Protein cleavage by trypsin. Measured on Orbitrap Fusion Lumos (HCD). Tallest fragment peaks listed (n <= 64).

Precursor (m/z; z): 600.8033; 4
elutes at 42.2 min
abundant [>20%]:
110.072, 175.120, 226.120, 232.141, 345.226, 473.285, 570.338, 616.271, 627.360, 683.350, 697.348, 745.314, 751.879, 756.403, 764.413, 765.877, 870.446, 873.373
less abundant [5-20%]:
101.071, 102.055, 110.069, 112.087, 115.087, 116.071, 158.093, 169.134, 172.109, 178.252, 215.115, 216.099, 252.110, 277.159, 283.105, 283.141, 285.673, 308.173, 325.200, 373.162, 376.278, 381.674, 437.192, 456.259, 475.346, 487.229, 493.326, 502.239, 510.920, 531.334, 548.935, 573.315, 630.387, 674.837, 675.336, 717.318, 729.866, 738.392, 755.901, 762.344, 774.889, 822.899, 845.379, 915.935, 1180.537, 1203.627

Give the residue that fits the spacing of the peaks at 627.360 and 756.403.
Peak-to-peak difference 129.043; matches glutamate (E), residue mass 129.043.

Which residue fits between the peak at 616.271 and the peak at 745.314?
The residue mass of glutamate (E) is 129.043, which matches the gap of 129.043.

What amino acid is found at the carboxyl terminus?
Arginine, R.

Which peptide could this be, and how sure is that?
TNRDEEQPARPVHNEGPQIGR
Reliability: 99%

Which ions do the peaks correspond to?
  101.07 imm(Q)
  102.06 imm(E)
  110.07 imm(H)
  112.09 imm(R-NH3)
  158.09 y1-NH3
  175.12 y1
  215.12 y2-NH3
  216.10 b2
  226.12 int(QP)
  232.14 y2
  252.11 int(HN)
  277.16 y5-NH3 2+
  283.14 int(GPQ)
  285.67 y5 2+
  325.20 int(PAR)
  345.23 y3
  373.16 b6 2+
  437.19 b7 2+
  456.26 y4-NH3
  473.29 y4
  487.23 b4
  510.92 b13 3+
  548.94 b14 3+
  570.34 y5
  616.27 b5
  627.36 y6
  697.35 b12 2+
  717.32 a6
  738.39 y7-H2O
  745.31 b6
  755.90 y14-NH3 2+
  756.40 y7
  764.41 y14 2+
  765.88 b13 2+
  822.90 b14 2+
  845.38 a7
  870.45 y8
  873.37 b7
  915.94 b16 2+
  1180.54 b10-NH3
  1203.63 y11

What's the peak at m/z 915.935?
Ion b16 2+ is the peak at m/z 915.935: the first 16 residues (TNRDEEQPARPVHNEG), charge 2+.

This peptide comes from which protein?
Protein translocase subunit SecA (secA, Q24MT3), residues 794 to 814.